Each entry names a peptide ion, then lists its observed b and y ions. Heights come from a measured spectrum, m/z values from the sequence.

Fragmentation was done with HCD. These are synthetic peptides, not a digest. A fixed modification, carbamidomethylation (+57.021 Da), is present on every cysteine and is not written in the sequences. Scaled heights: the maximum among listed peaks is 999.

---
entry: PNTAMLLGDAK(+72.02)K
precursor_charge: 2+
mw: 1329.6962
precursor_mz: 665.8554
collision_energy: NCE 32
mass_to_charge: [147.113, 212.103, 313.151, 347.229, 352.203, 384.188, 418.266, 533.293, 590.314, 592.803, 617.329, 628.312, 703.398, 816.483, 913.445, 947.523, 1018.560, 1119.608, 1233.651]
I: [784, 978, 637, 662, 37, 244, 272, 209, 844, 59, 104, 329, 999, 865, 24, 442, 361, 316, 242]
annotation: ["y1", "b2", "b3", "y2", "y6 2+", "b4", "y3", "y4", "y5", "b11 2+", "y11 2+", "b6", "y6", "y7", "b9", "y8", "y9", "y10", "y11"]

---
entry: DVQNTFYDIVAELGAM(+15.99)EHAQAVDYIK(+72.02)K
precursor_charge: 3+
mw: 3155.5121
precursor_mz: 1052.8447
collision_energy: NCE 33
mass_to_charge: [147.113, 215.103, 343.161, 347.229, 457.204, 460.313, 558.252, 623.376, 687.357, 738.403, 796.393, 824.904, 837.472, 868.384, 881.446, 908.509, 945.967, 981.485, 1031.020, 1087.562, 1107.604, 1145.075, 1226.607, 1244.663, 1300.141, 1373.706, 1648.800]
I: [249, 438, 314, 999, 151, 178, 233, 265, 441, 204, 89, 143, 116, 134, 185, 186, 141, 274, 415, 97, 233, 197, 127, 204, 107, 93, 134]
annotation: ["y1", "b2", "b3", "y2", "b4", "y3", "b5", "y4", "y11 2+", "y5", "y13 2+", "y14 2+", "y6", "b7", "y15 2+", "y7", "y16 2+", "y17 2+", "y18 2+", "y19 2+", "y9", "y20 2+", "y21 2+", "y10", "y22 2+", "y11", "y14"]

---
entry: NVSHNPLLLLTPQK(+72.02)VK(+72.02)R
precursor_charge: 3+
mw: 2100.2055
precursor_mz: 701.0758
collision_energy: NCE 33
mass_to_charge: [175.119, 214.119, 325.156, 375.235, 381.698, 438.210, 438.240, 450.269, 474.303, 494.782, 500.793, 552.253, 601.848, 649.305, 674.420, 762.389, 802.478, 875.473, 899.531, 988.557, 1000.579, 1101.641, 1113.663, 1202.689, 1226.747, 1339.831]
I: [170, 42, 15, 49, 52, 36, 95, 403, 47, 30, 40, 175, 21, 22, 108, 167, 93, 338, 999, 262, 336, 38, 124, 19, 26, 24]
annotation: ["y1", "b2", "b6 2+", "y2", "b7 2+", "b4", "b8 2+", "y6 2+", "y3", "b9 2+", "y7 2+", "b5", "b11 2+", "b6", "y4", "b7", "y5", "b8", "y6", "b9", "y7", "b10", "y8", "b11", "y9", "y10"]

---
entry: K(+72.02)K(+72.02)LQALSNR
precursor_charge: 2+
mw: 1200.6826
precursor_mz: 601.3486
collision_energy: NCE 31
mass_to_charge: [175.119, 289.162, 376.194, 401.233, 401.239, 413.755, 489.278, 501.291, 514.324, 560.315, 642.382, 688.374, 713.419, 801.458, 826.503, 1001.574]
I: [448, 109, 103, 464, 464, 39, 93, 55, 199, 270, 68, 434, 31, 999, 27, 250]
annotation: ["y1", "y2", "y3", "y7 2+", "b2", "b6 2+", "y4", "y8 2+", "b3", "y5", "b4", "y6", "b5", "y7", "b6", "y8"]

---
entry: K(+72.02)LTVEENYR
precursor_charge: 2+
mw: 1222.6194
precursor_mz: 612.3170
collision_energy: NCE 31
mass_to_charge: [175.119, 314.207, 338.182, 405.193, 415.255, 452.225, 512.259, 514.324, 581.268, 643.366, 710.310, 809.379, 910.427, 1023.511]
I: [111, 245, 29, 6, 177, 69, 1, 3, 126, 7, 296, 198, 999, 202]
annotation: ["y1", "b2", "y2", "y6 2+", "b3", "y3", "y8 2+", "b4", "y4", "b5", "y5", "y6", "y7", "y8"]

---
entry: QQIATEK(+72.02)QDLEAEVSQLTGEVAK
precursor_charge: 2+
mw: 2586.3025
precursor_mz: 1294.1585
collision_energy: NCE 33
mass_to_charge: [147.113, 218.150, 257.124, 370.208, 503.282, 604.330, 932.505, 1231.653, 1360.695, 1473.780, 1588.807, 1716.865, 1916.981]
I: [374, 412, 604, 382, 521, 505, 999, 815, 477, 441, 447, 540, 440]
annotation: ["y1", "y2", "b2", "b3", "y5", "y6", "y9", "y12", "y13", "y14", "y15", "y16", "y17"]

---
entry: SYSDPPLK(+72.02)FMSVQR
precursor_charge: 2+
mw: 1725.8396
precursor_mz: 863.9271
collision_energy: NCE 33
mass_to_charge: [175.119, 251.103, 303.178, 338.135, 402.246, 453.162, 484.255, 489.278, 540.797, 550.214, 589.324, 620.318, 637.850, 647.267, 663.308, 760.351, 767.387, 960.467, 967.503, 1080.587, 1107.536, 1177.640, 1238.576, 1274.693, 1389.719, 1476.752]
I: [102, 209, 51, 33, 32, 32, 10, 115, 10, 18, 201, 132, 999, 6, 5, 21, 324, 40, 243, 99, 13, 466, 3, 634, 22, 44]
annotation: ["y1", "b2", "y2", "b3", "y3", "b4", "y7 2+", "y4", "y8 2+", "b5", "y9 2+", "y5", "y10 2+", "b6", "b11 2+", "b7", "y6", "b8", "y7", "y8", "b9", "y9", "b10", "y10", "y11", "y12"]

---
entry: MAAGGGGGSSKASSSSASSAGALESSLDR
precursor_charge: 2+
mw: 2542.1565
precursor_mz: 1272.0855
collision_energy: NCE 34
mass_to_charge: [175.119, 403.230, 577.294, 706.337, 819.421, 947.479, 1018.516, 1105.548, 1192.580, 1263.618, 1350.650, 1437.682, 1524.714, 1611.746, 1682.783]
I: [861, 326, 800, 474, 662, 999, 350, 773, 978, 452, 413, 428, 716, 635, 678]
annotation: ["y1", "y3", "y5", "y6", "y7", "y9", "y10", "y11", "y12", "y13", "y14", "y15", "y16", "y17", "y18"]

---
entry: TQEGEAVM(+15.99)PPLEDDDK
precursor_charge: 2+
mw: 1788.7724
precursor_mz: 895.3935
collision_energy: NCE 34
mass_to_charge: [147.113, 262.140, 359.156, 377.167, 416.178, 492.194, 616.257, 831.373, 1169.551, 1174.530, 1413.620, 1528.647, 1643.674]
I: [433, 999, 65, 499, 7, 436, 308, 20, 48, 350, 44, 40, 25]
annotation: ["y1", "y2", "b3", "y3", "b4", "y4", "b6", "y7", "b11", "y10", "b13", "b14", "b15"]

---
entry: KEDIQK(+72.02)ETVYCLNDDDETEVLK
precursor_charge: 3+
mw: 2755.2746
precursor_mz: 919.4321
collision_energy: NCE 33
mass_to_charge: [147.113, 258.145, 260.197, 359.265, 373.172, 407.719, 472.240, 486.256, 488.308, 522.764, 572.298, 589.356, 614.314, 718.398, 814.430, 833.425, 943.473, 948.452, 1044.521, 1063.479, 1143.589, 1177.522, 1290.606, 1306.652]
I: [262, 70, 328, 229, 75, 151, 76, 185, 149, 180, 62, 214, 280, 206, 260, 246, 342, 400, 368, 544, 790, 999, 536, 305]
annotation: ["y1", "b2", "y2", "y3", "b3", "b6 2+", "b7 2+", "b4", "y4", "b8 2+", "b9 2+", "y5", "b5", "y6", "b6", "y7", "b7", "y8", "b8", "y9", "b9", "y10", "y11", "b10"]

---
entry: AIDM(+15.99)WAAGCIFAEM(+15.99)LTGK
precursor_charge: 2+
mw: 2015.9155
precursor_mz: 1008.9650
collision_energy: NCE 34
mass_to_charge: [147.113, 185.128, 204.134, 300.155, 305.182, 418.266, 765.381, 1025.534, 1323.586]
I: [999, 98, 107, 46, 165, 55, 78, 91, 143]
annotation: ["y1", "b2", "y2", "b3", "y3", "y4", "y7", "y9", "b12"]

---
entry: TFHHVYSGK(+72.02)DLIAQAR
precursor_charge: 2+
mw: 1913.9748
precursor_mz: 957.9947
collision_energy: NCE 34
mass_to_charge: [175.119, 386.182, 445.252, 523.241, 622.310, 671.420, 765.407, 785.373, 833.937, 1043.584, 1129.542, 1130.616, 1293.680, 1392.748, 1529.807]
I: [391, 705, 131, 305, 162, 400, 113, 73, 105, 159, 63, 380, 999, 629, 315]
annotation: ["y1", "b3", "y4", "b4", "b5", "y6", "y13 2+", "b6", "y14 2+", "y9", "b9", "y10", "y11", "y12", "y13"]

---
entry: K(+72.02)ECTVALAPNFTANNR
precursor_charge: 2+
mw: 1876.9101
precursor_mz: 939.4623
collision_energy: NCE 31
mass_to_charge: [175.119, 289.162, 330.166, 403.205, 474.242, 490.197, 559.291, 575.290, 722.358, 836.401, 933.454, 1004.491, 1117.575, 1188.612, 1287.680, 1388.728, 1548.759]
I: [237, 14, 396, 66, 101, 10, 23, 152, 91, 47, 999, 699, 395, 695, 136, 86, 11]
annotation: ["y1", "y2", "b2", "y3", "y4", "b3", "y10 2+", "y5", "y6", "y7", "y8", "y9", "y10", "y11", "y12", "y13", "y14"]